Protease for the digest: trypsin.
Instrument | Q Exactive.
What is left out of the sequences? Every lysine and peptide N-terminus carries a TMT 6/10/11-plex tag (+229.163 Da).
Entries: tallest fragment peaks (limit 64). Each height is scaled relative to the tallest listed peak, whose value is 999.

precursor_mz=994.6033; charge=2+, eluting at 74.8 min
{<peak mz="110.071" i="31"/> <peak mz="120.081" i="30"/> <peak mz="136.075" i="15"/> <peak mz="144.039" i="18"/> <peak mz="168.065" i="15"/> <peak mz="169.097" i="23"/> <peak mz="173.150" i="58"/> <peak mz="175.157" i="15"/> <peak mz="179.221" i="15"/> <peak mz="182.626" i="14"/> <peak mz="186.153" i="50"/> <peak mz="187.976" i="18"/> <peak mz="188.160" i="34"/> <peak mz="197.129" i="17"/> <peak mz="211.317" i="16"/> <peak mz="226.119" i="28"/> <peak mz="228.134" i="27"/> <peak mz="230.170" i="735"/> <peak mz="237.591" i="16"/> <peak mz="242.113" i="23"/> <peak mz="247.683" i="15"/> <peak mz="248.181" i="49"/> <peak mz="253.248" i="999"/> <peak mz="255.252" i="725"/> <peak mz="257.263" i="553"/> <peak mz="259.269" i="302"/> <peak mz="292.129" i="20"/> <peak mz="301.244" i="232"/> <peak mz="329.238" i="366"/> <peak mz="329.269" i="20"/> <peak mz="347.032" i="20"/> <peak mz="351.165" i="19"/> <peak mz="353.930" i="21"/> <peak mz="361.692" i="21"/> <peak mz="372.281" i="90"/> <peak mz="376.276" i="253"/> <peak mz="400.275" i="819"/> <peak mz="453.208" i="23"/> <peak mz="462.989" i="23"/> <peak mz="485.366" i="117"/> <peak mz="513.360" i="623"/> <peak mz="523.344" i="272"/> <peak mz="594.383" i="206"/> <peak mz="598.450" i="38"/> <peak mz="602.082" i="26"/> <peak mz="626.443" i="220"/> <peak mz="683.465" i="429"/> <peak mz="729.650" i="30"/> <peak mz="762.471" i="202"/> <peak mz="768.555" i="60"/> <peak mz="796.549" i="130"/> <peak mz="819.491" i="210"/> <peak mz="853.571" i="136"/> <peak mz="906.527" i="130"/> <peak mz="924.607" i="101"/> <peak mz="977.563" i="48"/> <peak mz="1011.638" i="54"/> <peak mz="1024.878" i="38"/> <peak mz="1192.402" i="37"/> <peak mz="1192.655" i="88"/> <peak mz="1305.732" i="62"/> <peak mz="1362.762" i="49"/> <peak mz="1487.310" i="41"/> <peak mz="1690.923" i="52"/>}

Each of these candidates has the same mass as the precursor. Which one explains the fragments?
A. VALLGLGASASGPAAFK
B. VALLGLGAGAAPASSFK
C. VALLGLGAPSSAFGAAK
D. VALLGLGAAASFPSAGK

VALLGLGASASGPAAFK (A). Matches (b and y ions) = 19 for A, 13 for B, 12 for C and 12 for D.

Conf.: near certain, 99%
Fragment matches: 400.275 = b2, 230.170 = tag ion, 513.360 = b3, 683.465 = b5, 329.238 = b1, 523.344 = y2, 376.276 = y1, 301.244 = a1, 626.443 = b4, 819.491 = y6, 594.383 = y3, 762.471 = y5, 853.571 = b7, 796.549 = b6, 906.527 = y7, 485.366 = a3, 924.607 = b8, 372.281 = a2, 1192.655 = y11, 1305.732 = y12, 768.555 = a6, 1011.638 = b9, 1362.762 = y13, 977.563 = y8, 598.450 = a4, 120.081 = immonium F, 226.119 = internal-GPA, 228.134 = internal-GLG, 242.113 = internal-SGP, 169.097 = internal-PA